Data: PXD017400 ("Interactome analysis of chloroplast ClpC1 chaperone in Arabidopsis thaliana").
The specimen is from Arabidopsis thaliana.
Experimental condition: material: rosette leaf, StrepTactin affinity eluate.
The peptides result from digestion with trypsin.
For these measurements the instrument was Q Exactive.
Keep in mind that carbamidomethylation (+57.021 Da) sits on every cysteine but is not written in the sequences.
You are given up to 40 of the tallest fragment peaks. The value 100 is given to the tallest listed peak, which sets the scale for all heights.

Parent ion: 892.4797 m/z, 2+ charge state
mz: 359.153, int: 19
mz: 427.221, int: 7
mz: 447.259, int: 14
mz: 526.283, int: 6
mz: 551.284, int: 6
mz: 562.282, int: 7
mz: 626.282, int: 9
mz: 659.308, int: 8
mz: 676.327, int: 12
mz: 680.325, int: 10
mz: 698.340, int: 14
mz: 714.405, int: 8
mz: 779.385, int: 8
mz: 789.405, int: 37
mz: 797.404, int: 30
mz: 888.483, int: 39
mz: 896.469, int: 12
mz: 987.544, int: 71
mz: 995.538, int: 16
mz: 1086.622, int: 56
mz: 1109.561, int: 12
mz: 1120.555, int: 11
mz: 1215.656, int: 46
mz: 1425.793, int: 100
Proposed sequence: (+27.99)-KDSPLEVVVLNDSGGVK (probable, 85%)
PTMs: formylation on the N-terminus
Chemical formula: C77H130N20O28
Theoretical neutral mass: 1782.9363 Da
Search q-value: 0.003
Residues whose order the peaks leave open: K1-S3, P4-L5, S13-K17
Labelled peaks: 447.26 y5; 562.28 y6; 676.33 y7; 789.41 y8; 888.48 y9; 987.54 y10; 1086.62 y11; 1215.66 y12; 1425.79 y14; 359.15 b3; 698.34 b6; 797.40 b7; 896.47 b8; 995.54 b9; 659.31 y7-17; 551.28 b5-18; 680.33 b6-18; 779.39 b7-18; 427.22 SPLE internal